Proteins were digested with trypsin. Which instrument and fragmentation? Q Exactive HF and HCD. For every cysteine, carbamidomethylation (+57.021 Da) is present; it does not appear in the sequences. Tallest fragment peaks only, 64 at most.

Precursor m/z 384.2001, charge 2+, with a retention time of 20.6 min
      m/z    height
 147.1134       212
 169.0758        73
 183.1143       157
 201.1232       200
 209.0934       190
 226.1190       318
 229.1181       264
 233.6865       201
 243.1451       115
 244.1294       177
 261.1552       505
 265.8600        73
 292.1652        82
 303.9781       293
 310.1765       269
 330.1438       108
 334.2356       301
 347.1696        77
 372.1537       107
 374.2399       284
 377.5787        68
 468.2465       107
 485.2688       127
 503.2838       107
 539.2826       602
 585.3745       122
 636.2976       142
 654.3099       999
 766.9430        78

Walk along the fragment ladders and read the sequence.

The precursor's neutral mass is 766.386 Da, given m/z 384.2001 and charge 2+.

Beginning at water plus a proton (19.018), read the y ions from the C-terminus:
y1 147.1134: +128.0956 = K
y2 310.1765: +163.0631 = Y
y4 468.2465: +158.0700 = a gap (could be A + S, or G + T, in either order)
y5 539.2826: +71.0361 = A
y6 654.3099: +115.0273 = D
Last y ion to MH+: 113.08 = L/I

Together the steps give LDA{158.0700}YK, with each open stretch written as its mass. L = Leu or Ile.

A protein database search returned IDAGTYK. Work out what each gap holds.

The gap of 158.0700 is GT, calculated 158.069.
Peptide mass: 766.386 Da (calculated).

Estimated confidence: 0.98
Matched peaks: 147.11 y1, 201.12 a2, 229.12 b2, 292.17 y2-H2O, 310.18 y2, 468.25 y4, 539.28 y5, 636.30 y6-H2O, 654.31 y6